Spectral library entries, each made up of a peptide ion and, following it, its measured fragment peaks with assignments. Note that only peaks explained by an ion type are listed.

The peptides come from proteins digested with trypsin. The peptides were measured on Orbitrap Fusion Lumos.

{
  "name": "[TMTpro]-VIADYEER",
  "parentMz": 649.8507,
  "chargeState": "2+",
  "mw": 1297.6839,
  "peak_mz": [136.076,175.119,287.135,304.161,305.214,376.288,404.283,433.203,517.367,588.404,596.266,703.431,782.331,866.495,895.412],
  "y": [13,46,9,62,13,14,42,5,16,10,100,58,7,8,13],
  "ann": ["imm Y","y1","y2-NH3","y2","cleaved tag","a1","b1","y3","b2","b3","y4","b4","y6","b5","y7"]
}
Match confidence: 99%

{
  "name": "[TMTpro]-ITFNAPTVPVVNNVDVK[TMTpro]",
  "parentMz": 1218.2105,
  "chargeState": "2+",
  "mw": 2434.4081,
  "peak_mz": [305.214,390.304,418.298,451.320,519.347,550.389,638.421,648.404,665.416,666.416,752.464,764.485,780.457,851.494,878.525,992.569,1049.593,1091.638,1130.654,1131.651,1148.665,1287.757,1584.926,1585.920],
  "y": [24,36,97,55,35,56,14,12,32,36,9,12,63,100,19,25,27,19,17,21,37,72,24,27],
  "ann": ["cleaved tag","a1","b1","y1","b2","y2","a3","b3-H2O","y3","b3","a4","y4","b4","b5","y5","y6","b7","y7","b8-H2O","b8-H2O 13C","b8","y9","y12","y12 13C"]
}
Match confidence: 99%

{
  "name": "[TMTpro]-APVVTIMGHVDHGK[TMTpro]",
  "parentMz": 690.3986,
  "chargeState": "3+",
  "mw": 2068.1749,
  "peak_mz": [110.071,305.213,348.256,376.251,451.319,508.340,572.373,645.400,760.425,772.487,847.475,847.972,859.494,1073.635],
  "y": [12,12,8,44,100,22,9,19,23,13,8,16,9,10],
  "ann": ["imm H","cleaved tag","a1","b1","y1","y2","b3","y3","y4","b5","y13^2","y13^2 13C","y5","b8"]
}
Match confidence: 99%